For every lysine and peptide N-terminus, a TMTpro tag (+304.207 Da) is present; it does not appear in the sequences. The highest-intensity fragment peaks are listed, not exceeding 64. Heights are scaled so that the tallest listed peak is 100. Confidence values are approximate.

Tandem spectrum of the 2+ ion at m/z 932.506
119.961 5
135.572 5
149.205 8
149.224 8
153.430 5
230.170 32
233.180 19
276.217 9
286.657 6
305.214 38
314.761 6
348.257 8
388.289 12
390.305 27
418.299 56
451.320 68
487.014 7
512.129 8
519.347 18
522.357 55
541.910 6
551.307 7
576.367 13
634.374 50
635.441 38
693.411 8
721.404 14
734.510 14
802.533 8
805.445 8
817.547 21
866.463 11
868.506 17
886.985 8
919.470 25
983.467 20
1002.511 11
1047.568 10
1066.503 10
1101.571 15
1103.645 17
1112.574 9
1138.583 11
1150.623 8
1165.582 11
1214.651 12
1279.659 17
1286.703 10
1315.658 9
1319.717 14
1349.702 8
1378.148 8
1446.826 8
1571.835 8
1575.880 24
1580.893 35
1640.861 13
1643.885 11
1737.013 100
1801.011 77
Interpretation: LTDSM(+15.99)DM(+15.99)VLAK 99%
Calculated monoisotopic mass: 1862.9979 Da
Bonds covered: 9 of 10
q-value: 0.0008
Protein: Nebulin (Neb, A0A571BF58)
Taxon: Mus musculus
Measured neutral mass: 1862.997 Da
Residues whose order the peaks leave open: M5-D6
Interpreted peaks:
451.320: y1
418.299: b1
522.357: y2
634.374: b3
635.441: y3
305.214: intact tag
390.305: a1
919.470: b6-CH4SO
817.547: y5-CH4SO
983.467: b6
519.347: b2
721.404: b4
734.510: y4
1066.503: b7-CH4SO
1349.702: b10-CH4SO
693.411: a4

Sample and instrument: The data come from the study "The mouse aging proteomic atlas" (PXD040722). The origin of the sample is Mus musculus. The sample: strain: C57BL/6J; genotype: wild type; mixed in run: ages 6, 15, 24 and 30 months. Proteins were proteolysed with trypsin. Which instrument? Orbitrap Fusion Lumos.